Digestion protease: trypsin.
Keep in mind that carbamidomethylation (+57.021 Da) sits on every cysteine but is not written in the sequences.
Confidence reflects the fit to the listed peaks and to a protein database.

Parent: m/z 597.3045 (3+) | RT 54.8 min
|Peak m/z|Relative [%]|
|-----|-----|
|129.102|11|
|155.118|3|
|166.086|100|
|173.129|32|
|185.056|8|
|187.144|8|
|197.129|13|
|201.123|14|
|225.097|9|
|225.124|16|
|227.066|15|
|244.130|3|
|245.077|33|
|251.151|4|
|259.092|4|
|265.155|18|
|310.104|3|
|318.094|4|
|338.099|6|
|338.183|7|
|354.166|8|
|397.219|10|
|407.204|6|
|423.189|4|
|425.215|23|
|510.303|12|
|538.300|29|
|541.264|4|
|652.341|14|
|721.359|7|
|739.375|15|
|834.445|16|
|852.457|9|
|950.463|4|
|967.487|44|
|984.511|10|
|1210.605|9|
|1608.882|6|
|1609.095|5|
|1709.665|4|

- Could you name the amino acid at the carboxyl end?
  F (phenylalanine).

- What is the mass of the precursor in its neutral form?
  Evaluating 3 × (m/z − 1.00728) gives 1788.892 Da.

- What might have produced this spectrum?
  #1 SLSHLNSLDKDDSIVF, probability 99%

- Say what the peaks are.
  166.086 y(1)
173.129 a(2)
201.123 b(2)
225.097 int SH
244.130 int DK
251.151 int HL
265.155 y(2)
318.094 int DDS
338.183 int LSH
397.219 a(4)
407.204 b(4)-H2O
425.215 b(4)
510.303 a(5)
538.300 b(5)
652.341 b(6)
721.359 b(7)-H2O
739.375 b(7)
834.445 b(8)-H2O
852.457 b(8)
950.463 b(9)-NH3
967.487 b(9)
1210.605 b(11)

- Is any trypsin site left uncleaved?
  1 found, after K10.